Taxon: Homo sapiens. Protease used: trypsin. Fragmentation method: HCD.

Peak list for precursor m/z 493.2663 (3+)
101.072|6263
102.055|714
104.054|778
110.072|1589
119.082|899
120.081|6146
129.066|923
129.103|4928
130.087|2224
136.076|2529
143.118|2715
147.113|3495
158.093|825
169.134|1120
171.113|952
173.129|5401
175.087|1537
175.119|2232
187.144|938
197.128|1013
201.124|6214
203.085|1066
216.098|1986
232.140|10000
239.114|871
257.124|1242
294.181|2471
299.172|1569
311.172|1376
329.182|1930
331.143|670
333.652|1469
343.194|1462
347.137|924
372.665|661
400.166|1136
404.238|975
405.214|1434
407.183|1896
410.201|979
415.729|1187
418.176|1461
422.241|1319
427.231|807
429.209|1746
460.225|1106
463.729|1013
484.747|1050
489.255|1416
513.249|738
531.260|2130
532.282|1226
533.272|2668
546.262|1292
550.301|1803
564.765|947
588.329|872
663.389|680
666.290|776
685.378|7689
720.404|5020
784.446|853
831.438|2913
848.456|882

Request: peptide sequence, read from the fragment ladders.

The precursor appears at m/z 493.2663 with charge 3+; its neutral mass is 1476.777 Da.

Stepping through the y ions from the C-terminus, beginning from water plus a proton (19.018):
y1 147.113: +128.095 = K
y2 294.181: +147.068 = F
y3 422.241: +128.060 = Q
y4 550.301: +128.060 = Q
y5 663.389: +113.088 = L/I
y6 720.404: +57.015 = G
y7 848.456: +128.052 = Q
Subtracting the last y ion from MH+: 629.33 = a gap (residues unknown)

b series (read from the N-terminus; start 1.007, a proton):
b2 201.124: +200.117 = a gap consistent with L/I + S, or T + V
b3 329.182: +128.058 = Q
b4 460.225: +131.043 = M
b5 531.260: +71.035 = A

The complement of y 848.456 lies 99.08 from b 531.260: V

From these steps alone: [gap 200.117]QMAVQGLQQFK. Leu and Ile weigh the same, so both are written L.

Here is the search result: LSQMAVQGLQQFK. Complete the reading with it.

LS weighs 200.116, for the gap of 200.117.
Calculated mass 1476.776 Da; observed 1476.777 Da.

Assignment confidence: 0.99
Marked peaks:
mz,ion
101.072,imm(Q)
201.124,b(2)
120.081,imm(F)
173.129,a(2)
720.404,y(6)
129.103,y(1)-H2O
147.113,y(1)
831.438,y(7)-NH3
533.272,y(4)-NH3
294.181,y(2)
130.087,y(1)-NH3
531.260,b(5)
329.182,b(3)
550.301,y(4)
299.172,internal AVQ
418.176,internal SQMA
405.214,y(3)-NH3
311.172,b(3)-H2O
422.241,y(3)
460.225,b(4)
347.137,internal SQM
848.456,y(7)
427.231,internal QGLQ
104.054,imm(M)
513.249,b(5)-H2O
663.389,y(5)
331.143,internal QMA